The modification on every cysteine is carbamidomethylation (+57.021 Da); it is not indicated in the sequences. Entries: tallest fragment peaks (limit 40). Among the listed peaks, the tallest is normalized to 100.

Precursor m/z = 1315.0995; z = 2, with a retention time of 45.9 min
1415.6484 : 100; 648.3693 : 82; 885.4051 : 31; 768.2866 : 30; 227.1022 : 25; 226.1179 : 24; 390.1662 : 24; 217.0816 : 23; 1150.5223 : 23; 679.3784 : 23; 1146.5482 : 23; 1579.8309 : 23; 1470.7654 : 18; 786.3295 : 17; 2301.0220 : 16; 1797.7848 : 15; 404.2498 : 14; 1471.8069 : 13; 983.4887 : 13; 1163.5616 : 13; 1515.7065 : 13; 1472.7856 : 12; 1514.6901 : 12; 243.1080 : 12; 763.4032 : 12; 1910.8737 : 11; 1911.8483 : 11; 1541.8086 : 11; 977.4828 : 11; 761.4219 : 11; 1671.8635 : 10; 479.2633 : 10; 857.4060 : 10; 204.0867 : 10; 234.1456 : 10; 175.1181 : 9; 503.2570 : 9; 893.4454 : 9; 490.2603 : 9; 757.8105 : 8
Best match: SEIPEYLN[-17.0265]GEVPGDYGYDPFGLSK (moderate, 70%)
Precursor neutral mass: 2628.184 Da
Identified fragments: 217.0816: b2, 227.1022: internal-PE, 234.1456: y2, 390.1662: internal-PEY, 404.2498: y4, 648.3693: y6, 763.4032: y7, 983.4887: y9, 1146.5482: y10, 1150.5223: y21++, 1415.6484: y13, 1514.6901: y14, 1515.7065: y14 M+1, 1797.7848: y17, 1910.8737: y18

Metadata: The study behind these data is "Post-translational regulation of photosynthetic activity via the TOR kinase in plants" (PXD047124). The specimen is from Nicotiana benthamiana. Protease for the digest: trypsin. The instrument was Q Exactive, and the fragmentation method was HCD.